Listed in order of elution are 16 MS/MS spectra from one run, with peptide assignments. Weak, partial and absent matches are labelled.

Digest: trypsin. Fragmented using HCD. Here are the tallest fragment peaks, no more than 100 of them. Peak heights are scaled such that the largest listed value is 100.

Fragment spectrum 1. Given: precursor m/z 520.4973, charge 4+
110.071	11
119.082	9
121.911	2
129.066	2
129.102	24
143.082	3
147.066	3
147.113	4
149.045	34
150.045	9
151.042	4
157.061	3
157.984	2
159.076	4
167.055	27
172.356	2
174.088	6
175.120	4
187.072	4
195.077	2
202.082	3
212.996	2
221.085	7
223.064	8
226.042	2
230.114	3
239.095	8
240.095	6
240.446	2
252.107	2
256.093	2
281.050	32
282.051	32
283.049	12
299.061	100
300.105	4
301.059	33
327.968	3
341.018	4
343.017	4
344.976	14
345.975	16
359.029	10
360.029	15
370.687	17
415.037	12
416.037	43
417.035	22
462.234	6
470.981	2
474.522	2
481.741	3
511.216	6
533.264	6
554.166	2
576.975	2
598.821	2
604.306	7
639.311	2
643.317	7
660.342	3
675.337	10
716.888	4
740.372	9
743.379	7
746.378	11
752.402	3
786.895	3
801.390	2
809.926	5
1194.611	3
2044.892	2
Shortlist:
- NSASM[+15.9949]SPGHPTHLAAAASAER (probable)
Bonds covered: 10 of 20; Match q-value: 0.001
Annotated peaks:
y1: 175.120
y4: 462.234
y5: 533.264
y6: 604.306
y7: 675.337
y8: 746.378
y12: 1194.611
y15 2+: 743.379
y16 2+: 786.895
b2: 202.082
b3-NH3: 256.093
a2: 174.088
imm. H: 110.071

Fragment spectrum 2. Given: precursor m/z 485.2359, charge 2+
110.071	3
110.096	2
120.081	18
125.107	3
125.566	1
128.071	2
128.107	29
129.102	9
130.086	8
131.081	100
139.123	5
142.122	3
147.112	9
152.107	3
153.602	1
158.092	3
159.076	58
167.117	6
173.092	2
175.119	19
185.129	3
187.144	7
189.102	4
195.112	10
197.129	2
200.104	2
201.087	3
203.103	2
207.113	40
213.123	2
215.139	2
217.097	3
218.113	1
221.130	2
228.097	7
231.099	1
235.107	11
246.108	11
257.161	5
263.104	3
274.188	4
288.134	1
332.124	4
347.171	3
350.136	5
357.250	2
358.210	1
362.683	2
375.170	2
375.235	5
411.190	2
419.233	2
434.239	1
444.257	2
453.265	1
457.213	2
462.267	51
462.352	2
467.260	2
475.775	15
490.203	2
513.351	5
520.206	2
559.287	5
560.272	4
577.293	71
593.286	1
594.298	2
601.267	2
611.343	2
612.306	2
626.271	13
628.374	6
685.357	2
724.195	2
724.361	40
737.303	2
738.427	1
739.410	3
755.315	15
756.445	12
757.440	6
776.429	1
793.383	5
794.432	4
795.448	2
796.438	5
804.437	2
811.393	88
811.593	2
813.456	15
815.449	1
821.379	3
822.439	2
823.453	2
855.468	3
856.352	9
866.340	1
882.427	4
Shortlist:
- SASFDSTVR (secure)
Bonds covered: 8 of 8; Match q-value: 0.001
Annotated peaks:
y1: 175.119
y2: 274.188
y3: 375.235
y4: 462.267
y5: 577.293
y6: 724.361
y6 2+: 362.683
y7: 811.393
y8: 882.427
b2: 159.076
b3: 246.108
y1-NH3: 158.092
y2-NH3: 257.161
y3-NH3: 358.210
y4-H2O: 444.257
y5-H2O: 559.287
y5-NH3: 560.272
y7-H2O: 793.383
b3-H2O: 228.097
a2: 131.081
a3: 218.113
SF-CO internal: 207.113
SF-H2O internal: 217.097
SF internal: 235.107
FD internal: 263.104
SFD-H2O internal: 332.124
SFD internal: 350.136
imm. F: 120.081

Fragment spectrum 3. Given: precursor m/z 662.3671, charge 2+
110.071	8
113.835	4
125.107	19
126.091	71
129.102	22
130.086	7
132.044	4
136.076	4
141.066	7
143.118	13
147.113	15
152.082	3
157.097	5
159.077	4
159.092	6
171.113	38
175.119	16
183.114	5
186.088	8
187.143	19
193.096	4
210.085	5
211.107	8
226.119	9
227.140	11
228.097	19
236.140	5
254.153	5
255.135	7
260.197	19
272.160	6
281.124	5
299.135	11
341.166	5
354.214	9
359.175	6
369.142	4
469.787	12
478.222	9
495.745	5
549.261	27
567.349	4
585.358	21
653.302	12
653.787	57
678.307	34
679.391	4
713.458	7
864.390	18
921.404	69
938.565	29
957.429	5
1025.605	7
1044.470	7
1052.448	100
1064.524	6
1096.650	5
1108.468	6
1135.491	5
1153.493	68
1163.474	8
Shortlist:
- [+42.0106]-ANASPQKPLDLK (favoured)
Annotated peaks:
y1: 147.113
y2: 260.197
y5: 585.358
y6: 713.458
y8: 938.565
y8 2+: 469.787
y9: 1025.605
y10: 1096.650
b2: 228.097
b3: 299.135
b10: 1064.524
y1-H2O: 129.102
y1-NH3: 130.086
y5-H2O: 567.349
b2-H2O: 210.085
b3-H2O: 281.124
b4-NH3: 369.142

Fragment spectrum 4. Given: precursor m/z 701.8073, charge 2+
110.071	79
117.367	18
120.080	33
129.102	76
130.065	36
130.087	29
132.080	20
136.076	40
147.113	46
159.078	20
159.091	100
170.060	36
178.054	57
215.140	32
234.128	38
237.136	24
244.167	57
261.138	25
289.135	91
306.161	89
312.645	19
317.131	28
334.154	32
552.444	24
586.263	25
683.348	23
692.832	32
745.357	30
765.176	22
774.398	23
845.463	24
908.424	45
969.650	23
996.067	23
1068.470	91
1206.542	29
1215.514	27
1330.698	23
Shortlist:
- WFC[+57.0215]YYNSHPK with an M+1 precursor (secure)
Bonds covered: 6 of 9; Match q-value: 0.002
Annotated peaks:
y1: 147.113
y2: 244.167
y6: 745.357
y7: 908.424
y8: 1068.470
y9: 1215.514
b2: 334.154
y1-H2O: 129.102
y1-NH3: 130.087
a2: 306.161
imm. H: 110.071
imm. F: 120.080
imm. Y: 136.076
imm. W: 159.091

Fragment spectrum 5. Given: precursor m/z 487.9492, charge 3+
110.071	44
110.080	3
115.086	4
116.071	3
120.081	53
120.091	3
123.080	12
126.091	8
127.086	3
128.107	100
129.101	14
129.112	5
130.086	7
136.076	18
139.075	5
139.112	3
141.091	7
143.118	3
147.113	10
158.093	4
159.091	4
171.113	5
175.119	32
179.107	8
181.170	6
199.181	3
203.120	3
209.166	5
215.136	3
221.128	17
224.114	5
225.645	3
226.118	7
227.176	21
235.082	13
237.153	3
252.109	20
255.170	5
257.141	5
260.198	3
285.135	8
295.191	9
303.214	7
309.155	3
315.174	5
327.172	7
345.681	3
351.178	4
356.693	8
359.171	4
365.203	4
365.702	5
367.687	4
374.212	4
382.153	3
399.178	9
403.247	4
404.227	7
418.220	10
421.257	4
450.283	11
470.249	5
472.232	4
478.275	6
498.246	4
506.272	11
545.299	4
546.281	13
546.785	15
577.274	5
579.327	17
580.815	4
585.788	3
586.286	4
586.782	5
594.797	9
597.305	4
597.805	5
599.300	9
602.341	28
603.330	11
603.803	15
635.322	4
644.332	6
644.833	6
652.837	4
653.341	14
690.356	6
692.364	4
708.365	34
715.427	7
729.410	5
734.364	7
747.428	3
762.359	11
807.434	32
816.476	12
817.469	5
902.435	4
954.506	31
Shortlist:
- [+42.0106]-KIHPQTIIAGWR (uncertain)
Annotated peaks:
y1: 175.119
y3: 418.220
y5: 602.341
y6: 715.427
y7: 816.476
b1: 171.113
b3: 421.257
b6 2+: 374.212
y1-NH3: 158.093
y4-NH3: 472.232
b3-H2O: 403.247
b3-NH3: 404.227
b5-NH3 2+: 315.174
b6-H2O: 729.410
b6-H2O 2+: 365.203
b6-NH3 2+: 365.702
a1: 143.118
imm. H: 110.071
imm. R: 129.112
imm. W: 159.091

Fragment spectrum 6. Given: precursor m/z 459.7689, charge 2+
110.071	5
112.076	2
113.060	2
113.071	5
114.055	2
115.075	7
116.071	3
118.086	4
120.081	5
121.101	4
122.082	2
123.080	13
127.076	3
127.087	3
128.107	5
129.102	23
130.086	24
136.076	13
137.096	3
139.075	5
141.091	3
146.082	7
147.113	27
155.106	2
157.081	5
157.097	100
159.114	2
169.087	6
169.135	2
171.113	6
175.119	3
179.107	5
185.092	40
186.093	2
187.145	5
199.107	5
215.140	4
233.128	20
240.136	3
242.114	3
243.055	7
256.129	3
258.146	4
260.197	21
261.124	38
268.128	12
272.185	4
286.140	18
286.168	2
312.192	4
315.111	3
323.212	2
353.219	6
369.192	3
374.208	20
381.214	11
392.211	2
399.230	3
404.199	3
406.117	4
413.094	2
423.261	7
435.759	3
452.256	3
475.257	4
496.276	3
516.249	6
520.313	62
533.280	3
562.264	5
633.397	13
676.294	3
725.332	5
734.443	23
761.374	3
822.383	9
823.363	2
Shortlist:
- [+26.0157]-SATLPYIK (favoured)
Annotated peaks:
y1: 147.113
y2: 260.197
y3: 423.261
y4: 520.313
y5: 633.397
y6: 734.443
b1: 114.055
b2: 185.092
b3: 286.140
b5: 496.276
y1-H2O: 129.102
y1-NH3: 130.086
b3-H2O: 268.128
b4-H2O: 381.214
a2: 157.097
a3: 258.146
TL-CO internal: 187.145
TL internal: 215.140
PY-CO internal: 233.128
PY internal: 261.124
TLP internal: 312.192
LPY internal: 374.208
TLPY internal: 475.257
imm. Y: 136.076

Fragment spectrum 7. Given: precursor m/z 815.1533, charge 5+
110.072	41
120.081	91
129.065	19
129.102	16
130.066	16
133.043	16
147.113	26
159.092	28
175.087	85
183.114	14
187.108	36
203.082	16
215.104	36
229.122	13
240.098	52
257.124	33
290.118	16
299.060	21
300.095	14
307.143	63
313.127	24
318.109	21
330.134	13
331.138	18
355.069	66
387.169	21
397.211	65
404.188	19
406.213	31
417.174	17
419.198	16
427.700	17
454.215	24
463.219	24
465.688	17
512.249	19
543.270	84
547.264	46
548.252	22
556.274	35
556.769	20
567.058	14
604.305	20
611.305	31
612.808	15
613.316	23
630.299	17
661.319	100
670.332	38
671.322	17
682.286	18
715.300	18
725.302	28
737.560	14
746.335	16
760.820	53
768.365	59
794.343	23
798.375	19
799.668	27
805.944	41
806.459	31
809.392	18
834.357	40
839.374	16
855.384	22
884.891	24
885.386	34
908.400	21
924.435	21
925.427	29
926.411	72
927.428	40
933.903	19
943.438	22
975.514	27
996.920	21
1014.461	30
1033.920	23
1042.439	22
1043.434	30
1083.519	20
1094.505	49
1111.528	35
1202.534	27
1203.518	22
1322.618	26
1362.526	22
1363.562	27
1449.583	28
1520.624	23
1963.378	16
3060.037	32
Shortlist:
- QQFPFHSAPALDVDWQN[+0.9840]NMTFASC[+57.0215]STDMC[+57.0215]IHVC[+57.0215]R (outside chance)
- QQFPFHSAPALDVDWQNN[+0.9840]MTFASC[+57.0215]STDMC[+57.0215]IHVC[+57.0215]R (outside chance)
- QQFPFHSAPALDVDWQ[+0.9840]NNMTFASC[+57.0215]STDMC[+57.0215]IHVC[+57.0215]R (outside chance)
- QQFPFHSAPALDVDWQNNMTFASC[+57.0215]STDMC[+57.0215]IHVC[+57.0215]R with an M+1 precursor (outside chance)
The 1 Da shift has two readings: isotope or deamidation.
Annotated peaks (best match):
b2: 257.124
b3: 404.188
b8: 943.438
b10: 1111.528
b10 2+: 556.274
b11 2+: 612.808
b12 2+: 670.332
b2-NH3: 240.098
b3-NH3: 387.169
b5-H2O: 630.299
b7-NH3: 855.384
b7-H2O 2+: 427.700
b8-H2O: 925.427
b8-NH3: 926.411
b8-H2O 2+: 463.219
b10-NH3: 1094.505
b10-H2O 2+: 547.264
b11-NH3 2+: 604.305
b12-NH3: 1322.618
b12-H2O 2+: 661.319
b14-H2O 2+: 768.365
PALDVD internal: 611.305
imm. H: 110.072
imm. F: 120.081
imm. C(cam): 133.043
imm. W: 159.092

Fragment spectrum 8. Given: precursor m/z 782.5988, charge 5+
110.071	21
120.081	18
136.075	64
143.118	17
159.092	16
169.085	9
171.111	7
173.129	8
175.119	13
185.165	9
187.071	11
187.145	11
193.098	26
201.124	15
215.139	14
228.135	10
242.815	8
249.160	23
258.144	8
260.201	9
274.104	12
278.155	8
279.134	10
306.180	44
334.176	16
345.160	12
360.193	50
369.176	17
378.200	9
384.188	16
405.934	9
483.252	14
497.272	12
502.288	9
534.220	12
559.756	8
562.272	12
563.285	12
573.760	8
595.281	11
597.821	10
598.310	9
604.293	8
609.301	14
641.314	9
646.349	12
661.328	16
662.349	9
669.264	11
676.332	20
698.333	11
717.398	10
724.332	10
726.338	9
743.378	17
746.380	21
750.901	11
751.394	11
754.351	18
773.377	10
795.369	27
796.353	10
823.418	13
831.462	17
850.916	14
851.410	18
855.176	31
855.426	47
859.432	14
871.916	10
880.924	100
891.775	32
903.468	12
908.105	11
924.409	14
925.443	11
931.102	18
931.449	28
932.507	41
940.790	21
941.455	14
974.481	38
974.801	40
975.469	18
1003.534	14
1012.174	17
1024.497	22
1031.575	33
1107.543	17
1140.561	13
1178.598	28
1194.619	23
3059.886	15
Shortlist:
- ITYIPGTQITFPPRPYNSASMSPGHPTHLAAAASAER with an M+1 precursor (probable)
Bonds covered: 15 of 36; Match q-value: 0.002
Annotated peaks:
y1: 175.119
y6: 604.293
y8: 746.380
y12: 1194.619
y12 2+: 597.821
y15 2+: 743.378
y19 2+: 931.449
y25 3+: 859.432
y26 3+: 891.775
y27 3+: 940.790
y28 3+: 974.481
y29 3+: 1012.174
y32 3+: 1107.543
b2: 215.139
b3: 378.200
b34 3+: 1178.598
b3-H2O: 360.193
a2: 187.145
PGTQ internal: 384.188
PGTQI internal: 497.272
imm. H: 110.071
imm. F: 120.081
imm. Y: 136.075

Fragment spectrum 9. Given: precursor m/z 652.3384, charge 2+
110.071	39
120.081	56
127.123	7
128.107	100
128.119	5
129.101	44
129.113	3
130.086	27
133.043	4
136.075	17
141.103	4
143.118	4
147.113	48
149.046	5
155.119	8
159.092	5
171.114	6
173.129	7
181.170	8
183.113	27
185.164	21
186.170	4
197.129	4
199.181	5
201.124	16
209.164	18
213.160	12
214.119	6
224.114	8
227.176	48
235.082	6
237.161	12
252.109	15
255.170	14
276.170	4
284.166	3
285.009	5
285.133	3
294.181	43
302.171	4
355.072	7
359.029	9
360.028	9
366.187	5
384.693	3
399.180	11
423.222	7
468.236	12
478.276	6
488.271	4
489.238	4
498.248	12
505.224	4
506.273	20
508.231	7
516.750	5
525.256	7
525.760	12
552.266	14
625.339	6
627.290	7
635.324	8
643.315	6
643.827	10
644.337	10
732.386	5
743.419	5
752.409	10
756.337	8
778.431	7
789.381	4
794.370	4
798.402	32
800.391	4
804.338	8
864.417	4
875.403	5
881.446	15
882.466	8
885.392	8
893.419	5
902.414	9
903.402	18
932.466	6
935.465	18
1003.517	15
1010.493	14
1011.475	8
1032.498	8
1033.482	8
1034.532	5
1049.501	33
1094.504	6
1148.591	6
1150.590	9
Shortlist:
- [+42.0106]-LVNHFVEEFK (probable)
Bonds covered: 7 of 9; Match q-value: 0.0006
Annotated peaks:
y1: 147.113
y2: 294.181
y3: 423.222
y4: 552.266
y6: 798.402
y7: 935.465
y7 2+: 468.236
y8: 1049.501
y8 2+: 525.256
b2: 255.170
b4: 506.273
b6: 752.409
b7: 881.446
b8: 1010.493
y1-H2O: 129.101
y1-NH3: 130.086
y2-H2O: 276.170
b2-H2O: 237.161
b5-H2O: 635.324
b7-NH3: 864.417
a1: 128.107
a2: 227.176
a4: 478.276
p-NH3 2+: 643.827
VN internal: 214.119
NH-CO internal: 224.114
NH internal: 252.109
HF internal: 285.133
NHF internal: 399.180
VNHF internal: 498.248
imm. H: 110.071
imm. F: 120.081

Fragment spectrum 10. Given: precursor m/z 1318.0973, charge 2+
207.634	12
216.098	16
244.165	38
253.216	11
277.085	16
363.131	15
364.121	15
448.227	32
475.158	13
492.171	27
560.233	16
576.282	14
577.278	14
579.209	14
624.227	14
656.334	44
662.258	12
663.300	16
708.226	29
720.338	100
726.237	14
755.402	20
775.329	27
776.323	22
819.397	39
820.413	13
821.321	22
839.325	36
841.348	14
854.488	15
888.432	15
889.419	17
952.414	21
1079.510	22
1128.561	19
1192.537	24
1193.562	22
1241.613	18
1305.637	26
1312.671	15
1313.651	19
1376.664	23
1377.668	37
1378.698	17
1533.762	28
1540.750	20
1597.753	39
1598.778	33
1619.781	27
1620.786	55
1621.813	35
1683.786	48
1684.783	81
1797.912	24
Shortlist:
- SQMESM[+31.9898]LISGYALNC[+57.0215]VVGSQGM[+15.9949]PK (uncertain)
- SQM[+31.9898]ESMLISGYALNC[+57.0215]VVGSQGM[+15.9949]PK (outside chance)
Too few site-determining ions to place the modification firmly.
Annotated peaks (best match):
y2: 244.165
y4: 448.227
y5: 576.282
y6: 663.300
y7: 720.338
y8: 819.397
y11: 1192.537
y12: 1305.637
y13: 1376.664
y16: 1683.786
b2: 216.098
b6: 726.237
b7: 839.325
b8: 952.414
y7-CH4SO: 656.334
y8-CH4SO: 755.402
y13-CH4SO: 1312.671
y16-CH4SO: 1619.781
b6-H2O: 708.226
b7-H2O: 821.321
y13 isotope: 1377.668
y16 isotope: 1684.783

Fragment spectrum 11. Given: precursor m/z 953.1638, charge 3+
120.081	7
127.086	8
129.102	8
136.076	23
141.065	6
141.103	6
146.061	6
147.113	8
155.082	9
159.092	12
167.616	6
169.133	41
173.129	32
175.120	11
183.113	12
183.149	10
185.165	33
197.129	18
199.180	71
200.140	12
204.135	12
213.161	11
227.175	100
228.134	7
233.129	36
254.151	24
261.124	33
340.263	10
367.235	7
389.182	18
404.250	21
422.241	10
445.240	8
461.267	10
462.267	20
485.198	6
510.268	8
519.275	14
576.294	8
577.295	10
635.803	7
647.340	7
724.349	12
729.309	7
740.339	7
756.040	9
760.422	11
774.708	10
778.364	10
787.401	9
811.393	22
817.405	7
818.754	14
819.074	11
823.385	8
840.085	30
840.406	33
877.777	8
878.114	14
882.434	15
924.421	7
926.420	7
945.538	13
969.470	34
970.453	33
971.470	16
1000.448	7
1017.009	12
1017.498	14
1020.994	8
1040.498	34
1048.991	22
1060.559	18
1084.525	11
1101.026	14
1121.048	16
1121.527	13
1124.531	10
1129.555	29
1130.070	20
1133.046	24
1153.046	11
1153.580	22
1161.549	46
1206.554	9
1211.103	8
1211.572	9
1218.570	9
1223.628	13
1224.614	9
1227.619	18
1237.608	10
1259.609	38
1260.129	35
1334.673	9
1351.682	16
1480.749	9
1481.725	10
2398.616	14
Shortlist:
- LILPVGPAGGNQM[+15.9949]LEQYDK[+57.0215]LQDGSIK (probable)
Bonds covered: 17 of 25; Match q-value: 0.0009
Annotated peaks:
y1: 147.113
y4: 404.250
y5: 519.275
y6: 647.340
y7: 760.422
y8: 945.538
y9: 1060.559
y10: 1223.628
y11: 1351.682
y12: 1480.749
y18 2+: 1048.991
y19 2+: 1084.525
y20 2+: 1133.046
y21 2+: 1161.549
y22 2+: 1211.103
y23 2+: 1259.609
y23 3+: 840.085
y24 3+: 877.777
b2: 227.175
b3: 340.263
b22 2+: 1227.619
y1-H2O: 129.102
y11-NH3: 1334.673
y18-NH3 2+: 1040.498
y20-NH3 2+: 1124.531
y21-CH4SO 2+: 1129.555
y21-NH3 2+: 1153.046
a2: 199.180
PVG internal: 254.151
LPVG internal: 367.235
PVGPA internal: 422.241
YDK[+57.0215]L internal: 577.295
imm. Y: 136.076
y24 3+ isotope: 878.114

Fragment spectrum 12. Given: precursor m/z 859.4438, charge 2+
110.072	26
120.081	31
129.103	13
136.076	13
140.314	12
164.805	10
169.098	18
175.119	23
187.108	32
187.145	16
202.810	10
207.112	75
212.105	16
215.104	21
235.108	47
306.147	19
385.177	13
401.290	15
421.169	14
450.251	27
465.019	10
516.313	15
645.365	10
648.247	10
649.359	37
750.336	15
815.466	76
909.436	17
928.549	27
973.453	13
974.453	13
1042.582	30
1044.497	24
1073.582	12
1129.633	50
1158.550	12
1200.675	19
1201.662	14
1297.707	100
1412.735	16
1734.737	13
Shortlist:
- SFADPASNLGLEDIIR (secure)
Bonds covered: 12 of 15; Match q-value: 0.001; Protein's organism: Mus musculus
Annotated peaks:
y1: 175.119
y3: 401.290
y4: 516.313
y5: 645.365
y7: 815.466
y8: 928.549
y9: 1042.582
y10: 1129.633
y11: 1200.675
y12: 1297.707
y12 2+: 649.359
y13: 1412.735
b2: 235.108
b3: 306.147
b4: 421.169
a2: 207.112
PA internal: 169.098
imm. F: 120.081

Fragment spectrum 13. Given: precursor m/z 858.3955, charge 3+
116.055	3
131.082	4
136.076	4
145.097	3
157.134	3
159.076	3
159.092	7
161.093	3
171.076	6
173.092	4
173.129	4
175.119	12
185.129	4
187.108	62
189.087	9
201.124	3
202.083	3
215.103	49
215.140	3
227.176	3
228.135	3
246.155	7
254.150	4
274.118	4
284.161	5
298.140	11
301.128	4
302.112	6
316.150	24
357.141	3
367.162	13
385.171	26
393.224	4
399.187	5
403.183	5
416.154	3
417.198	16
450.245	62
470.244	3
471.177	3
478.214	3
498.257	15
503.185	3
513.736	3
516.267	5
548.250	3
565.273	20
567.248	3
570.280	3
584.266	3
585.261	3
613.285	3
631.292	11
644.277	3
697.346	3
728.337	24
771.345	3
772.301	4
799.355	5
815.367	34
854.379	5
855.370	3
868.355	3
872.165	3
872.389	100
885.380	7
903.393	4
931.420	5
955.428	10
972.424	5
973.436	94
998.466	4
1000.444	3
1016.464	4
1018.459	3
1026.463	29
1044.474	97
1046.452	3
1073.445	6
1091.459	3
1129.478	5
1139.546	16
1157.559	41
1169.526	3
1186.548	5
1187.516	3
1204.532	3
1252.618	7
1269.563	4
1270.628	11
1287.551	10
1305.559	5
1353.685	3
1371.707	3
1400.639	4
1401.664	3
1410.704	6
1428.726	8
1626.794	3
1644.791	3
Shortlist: no confident match

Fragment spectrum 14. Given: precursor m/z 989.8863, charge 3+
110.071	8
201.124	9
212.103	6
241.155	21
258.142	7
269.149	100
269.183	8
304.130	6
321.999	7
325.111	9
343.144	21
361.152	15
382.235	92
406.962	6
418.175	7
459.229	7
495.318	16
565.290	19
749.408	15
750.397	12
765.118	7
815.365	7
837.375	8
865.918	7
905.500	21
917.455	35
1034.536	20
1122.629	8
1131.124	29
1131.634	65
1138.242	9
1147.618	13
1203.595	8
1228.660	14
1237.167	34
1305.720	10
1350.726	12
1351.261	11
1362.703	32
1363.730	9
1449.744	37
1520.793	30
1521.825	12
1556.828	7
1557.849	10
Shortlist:
- [+26.0157]-LELLPDPLLRPSPLLATGQPAGSEDLTK (uncertain)
Annotated peaks:
y9: 917.455
y9 2+: 459.229
y12: 1203.595
y22 2+: 1131.124
y24 2+: 1237.167
b2: 269.149
b3: 382.235
b4: 495.318
y22-NH3 2+: 1122.629
y24-NH3 2+: 1228.660
a2: 241.155
y22 2+ isotope: 1131.634

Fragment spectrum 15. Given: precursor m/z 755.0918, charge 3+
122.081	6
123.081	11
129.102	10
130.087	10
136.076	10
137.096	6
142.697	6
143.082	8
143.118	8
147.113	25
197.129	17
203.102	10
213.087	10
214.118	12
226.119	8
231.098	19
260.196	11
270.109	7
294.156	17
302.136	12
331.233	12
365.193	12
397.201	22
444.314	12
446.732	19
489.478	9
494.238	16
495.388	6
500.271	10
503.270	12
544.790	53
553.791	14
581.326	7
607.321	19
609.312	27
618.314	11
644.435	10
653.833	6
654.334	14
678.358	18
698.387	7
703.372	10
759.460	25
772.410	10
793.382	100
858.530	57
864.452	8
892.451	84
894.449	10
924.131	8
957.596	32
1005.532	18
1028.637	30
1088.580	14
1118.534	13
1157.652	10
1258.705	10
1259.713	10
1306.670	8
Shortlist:
- [+57.0215]-VHAELADVLTEAVVDSILAIK (uncertain)
- VH[+57.0215]AELADVLTEAVVDSILAIK (outside chance)
Too few site-determining ions to place the modification firmly.
Annotated peaks (best match):
y1: 147.113
y2: 260.196
y3: 331.233
y4: 444.314
y6: 644.435
y7: 759.460
y8: 858.530
y9: 957.596
y10: 1028.637
y12: 1258.705
b2: 294.156
b3: 365.193
b4: 494.238
b5: 607.321
b6: 678.358
b7: 793.382
b7 2+: 397.201
b8: 892.451
b8 2+: 446.732
b9: 1005.532
b9 2+: 503.270
b10 2+: 553.791
b11 2+: 618.314
b12: 1306.670
b12 2+: 653.833
b13 2+: 703.372
y1-NH3: 130.087
b10-H2O: 1088.580
b10-H2O 2+: 544.790
b11-H2O 2+: 609.312
a1: 129.102
a8: 864.452
TE-CO internal: 203.102
TE-H2O internal: 213.087
TE internal: 231.098
TEA internal: 302.136
y12 isotope: 1259.713

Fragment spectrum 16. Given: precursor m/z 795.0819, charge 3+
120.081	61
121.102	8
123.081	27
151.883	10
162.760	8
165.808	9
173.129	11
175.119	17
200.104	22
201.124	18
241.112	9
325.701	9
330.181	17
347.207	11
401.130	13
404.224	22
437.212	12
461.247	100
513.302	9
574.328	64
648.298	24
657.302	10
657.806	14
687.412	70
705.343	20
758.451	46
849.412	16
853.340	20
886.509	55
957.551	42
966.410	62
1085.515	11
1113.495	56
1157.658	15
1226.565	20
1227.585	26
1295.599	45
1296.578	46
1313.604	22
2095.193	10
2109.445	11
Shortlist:
- [+42.0106]-DGADIHSDLFISIAQALLGGTAR (uncertain)
Annotated peaks:
y1: 175.119
y3: 347.207
y4: 404.224
y5: 461.247
y6: 574.328
y7: 687.412
y8: 758.451
y9: 886.509
y10: 957.551
y12: 1157.658
b4: 401.130
b8: 853.340
b9: 966.410
b10: 1113.495
b11: 1226.565
b12: 1313.604
b12 2+: 657.302
y3-NH3: 330.181
b12-H2O: 1295.599
b12-H2O 2+: 648.298
IS-CO internal: 173.129
AQ internal: 200.104
IS internal: 201.124
ADIH internal: 437.212
imm. F: 120.081
b12 2+ isotope: 657.806